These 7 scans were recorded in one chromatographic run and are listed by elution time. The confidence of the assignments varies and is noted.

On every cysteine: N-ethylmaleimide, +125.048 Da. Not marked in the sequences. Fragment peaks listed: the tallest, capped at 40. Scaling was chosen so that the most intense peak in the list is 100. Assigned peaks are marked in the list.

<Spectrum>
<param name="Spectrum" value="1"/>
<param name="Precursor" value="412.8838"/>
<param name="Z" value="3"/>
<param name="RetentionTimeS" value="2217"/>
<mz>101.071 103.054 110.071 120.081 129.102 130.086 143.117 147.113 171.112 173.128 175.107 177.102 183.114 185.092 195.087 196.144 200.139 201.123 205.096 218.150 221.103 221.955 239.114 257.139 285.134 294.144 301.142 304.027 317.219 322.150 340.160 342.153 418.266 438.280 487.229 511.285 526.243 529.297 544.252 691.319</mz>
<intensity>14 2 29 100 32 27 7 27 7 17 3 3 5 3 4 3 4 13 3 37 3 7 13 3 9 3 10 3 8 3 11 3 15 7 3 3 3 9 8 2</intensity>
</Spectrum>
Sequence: not identified

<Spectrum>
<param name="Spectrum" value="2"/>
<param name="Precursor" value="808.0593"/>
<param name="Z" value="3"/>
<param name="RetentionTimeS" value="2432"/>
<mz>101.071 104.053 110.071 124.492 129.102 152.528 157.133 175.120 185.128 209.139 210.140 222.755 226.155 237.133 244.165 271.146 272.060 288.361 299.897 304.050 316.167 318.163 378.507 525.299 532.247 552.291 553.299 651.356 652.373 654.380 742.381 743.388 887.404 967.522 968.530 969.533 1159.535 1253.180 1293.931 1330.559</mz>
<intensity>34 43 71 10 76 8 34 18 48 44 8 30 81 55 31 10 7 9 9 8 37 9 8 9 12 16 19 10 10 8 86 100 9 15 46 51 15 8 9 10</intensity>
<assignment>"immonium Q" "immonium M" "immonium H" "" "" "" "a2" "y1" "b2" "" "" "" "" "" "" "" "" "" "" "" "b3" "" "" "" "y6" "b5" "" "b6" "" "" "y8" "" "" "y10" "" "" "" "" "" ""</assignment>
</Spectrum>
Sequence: ALMVHVGGDNMSDQPKPLGGGGER, fairly confident
Elemental formula: C100H164N32O34S2
Mass error: +1.3 ppm
Intensity explained: 38%

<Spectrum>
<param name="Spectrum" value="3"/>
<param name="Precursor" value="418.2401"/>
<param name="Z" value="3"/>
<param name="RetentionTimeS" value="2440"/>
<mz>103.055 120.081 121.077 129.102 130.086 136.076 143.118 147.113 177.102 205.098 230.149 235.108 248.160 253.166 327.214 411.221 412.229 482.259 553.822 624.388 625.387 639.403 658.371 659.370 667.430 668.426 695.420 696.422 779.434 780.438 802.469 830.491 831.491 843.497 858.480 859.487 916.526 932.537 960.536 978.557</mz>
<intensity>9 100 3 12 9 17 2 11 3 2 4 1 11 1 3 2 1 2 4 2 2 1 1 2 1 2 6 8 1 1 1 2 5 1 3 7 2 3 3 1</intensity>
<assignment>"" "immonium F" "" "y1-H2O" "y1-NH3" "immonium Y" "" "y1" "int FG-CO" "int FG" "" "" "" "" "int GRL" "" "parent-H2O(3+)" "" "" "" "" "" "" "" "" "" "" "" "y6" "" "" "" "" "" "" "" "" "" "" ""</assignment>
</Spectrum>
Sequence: VIFGGRLAEYK, doubtful

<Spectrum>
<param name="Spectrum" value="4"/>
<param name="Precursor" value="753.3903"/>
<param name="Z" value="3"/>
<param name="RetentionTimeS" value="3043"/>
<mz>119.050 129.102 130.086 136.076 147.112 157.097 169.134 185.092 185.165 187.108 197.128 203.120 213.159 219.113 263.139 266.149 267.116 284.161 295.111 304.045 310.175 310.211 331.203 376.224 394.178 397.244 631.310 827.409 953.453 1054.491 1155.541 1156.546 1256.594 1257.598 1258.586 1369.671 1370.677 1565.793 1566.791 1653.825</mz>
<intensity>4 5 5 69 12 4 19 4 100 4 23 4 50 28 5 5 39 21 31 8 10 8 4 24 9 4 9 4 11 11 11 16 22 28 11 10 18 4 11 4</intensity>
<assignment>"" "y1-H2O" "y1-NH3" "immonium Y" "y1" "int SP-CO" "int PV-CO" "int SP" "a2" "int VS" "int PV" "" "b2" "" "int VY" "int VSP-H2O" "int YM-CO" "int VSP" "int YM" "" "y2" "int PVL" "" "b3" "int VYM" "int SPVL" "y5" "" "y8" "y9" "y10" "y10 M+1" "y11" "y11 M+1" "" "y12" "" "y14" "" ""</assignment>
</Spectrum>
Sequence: LVYMVSPVLTTTGHQTGYYK, confident
Elemental formula: C104H160N24O30S
Mass error: +1.7 ppm
Intensity explained: 86%

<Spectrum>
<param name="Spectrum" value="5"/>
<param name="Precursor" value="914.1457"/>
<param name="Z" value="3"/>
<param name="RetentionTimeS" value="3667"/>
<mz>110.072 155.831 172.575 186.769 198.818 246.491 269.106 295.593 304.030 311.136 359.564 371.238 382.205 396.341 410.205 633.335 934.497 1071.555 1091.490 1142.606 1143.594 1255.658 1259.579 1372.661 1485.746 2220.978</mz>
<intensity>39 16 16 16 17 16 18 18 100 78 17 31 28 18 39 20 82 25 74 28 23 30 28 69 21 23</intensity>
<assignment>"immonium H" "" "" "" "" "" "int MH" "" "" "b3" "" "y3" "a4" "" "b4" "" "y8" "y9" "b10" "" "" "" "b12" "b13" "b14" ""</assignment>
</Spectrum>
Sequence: (pyro)-QAQVVMHDQAPALIIAHSTVFEPVR, fairly confident
Elemental formula: C123H194N34O35S
Mass error: -0.5 ppm
Intensity explained: 60%

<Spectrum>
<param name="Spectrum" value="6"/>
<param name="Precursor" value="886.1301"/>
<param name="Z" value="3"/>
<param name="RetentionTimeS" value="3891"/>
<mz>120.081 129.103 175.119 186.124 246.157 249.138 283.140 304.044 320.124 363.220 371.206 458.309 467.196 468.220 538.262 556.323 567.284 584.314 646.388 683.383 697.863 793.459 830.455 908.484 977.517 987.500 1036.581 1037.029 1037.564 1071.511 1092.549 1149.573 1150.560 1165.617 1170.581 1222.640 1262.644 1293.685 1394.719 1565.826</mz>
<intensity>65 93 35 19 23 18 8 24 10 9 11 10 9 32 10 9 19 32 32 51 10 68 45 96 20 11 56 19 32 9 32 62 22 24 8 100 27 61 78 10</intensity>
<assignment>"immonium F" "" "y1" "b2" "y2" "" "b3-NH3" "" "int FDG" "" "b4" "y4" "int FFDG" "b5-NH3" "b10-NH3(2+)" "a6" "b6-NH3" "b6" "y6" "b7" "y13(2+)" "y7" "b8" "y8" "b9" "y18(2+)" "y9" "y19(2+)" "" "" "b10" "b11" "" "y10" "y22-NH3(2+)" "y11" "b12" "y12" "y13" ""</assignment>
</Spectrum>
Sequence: KGNANVVFFDGITAGEKDFSTLVAR, confident
Elemental formula: C119H186N32O37
Mass error: +1.1 ppm
Intensity explained: 83%

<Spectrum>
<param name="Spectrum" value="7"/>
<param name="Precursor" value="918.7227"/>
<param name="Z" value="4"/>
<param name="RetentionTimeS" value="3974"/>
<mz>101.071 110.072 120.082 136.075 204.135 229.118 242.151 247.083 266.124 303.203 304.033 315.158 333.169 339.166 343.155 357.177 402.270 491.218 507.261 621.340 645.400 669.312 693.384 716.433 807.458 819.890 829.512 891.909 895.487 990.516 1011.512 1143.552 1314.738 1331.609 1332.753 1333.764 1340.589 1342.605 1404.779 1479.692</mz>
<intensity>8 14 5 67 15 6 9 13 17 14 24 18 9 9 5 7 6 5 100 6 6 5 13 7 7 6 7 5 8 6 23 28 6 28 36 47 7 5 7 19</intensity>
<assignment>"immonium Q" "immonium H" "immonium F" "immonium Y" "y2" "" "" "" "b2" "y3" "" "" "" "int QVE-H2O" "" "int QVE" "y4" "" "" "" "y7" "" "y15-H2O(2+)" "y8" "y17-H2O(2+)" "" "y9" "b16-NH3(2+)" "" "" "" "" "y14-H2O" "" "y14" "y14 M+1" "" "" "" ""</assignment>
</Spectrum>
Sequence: HQITDTTNGHYAPVTYIQVEAPTGTFIASGVVVGK, tentative

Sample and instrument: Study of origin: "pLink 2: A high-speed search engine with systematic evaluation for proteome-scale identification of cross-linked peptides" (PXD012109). Taxon: Escherichia coli. The sample: material: periplasmic proteins; medium: M9 medium; mixed: unlabeled and 15N-labeled cells; fraction: 7. The peptides come from proteins digested with trypsin. The spectra come from Q Exactive, and fragmentation was by HCD.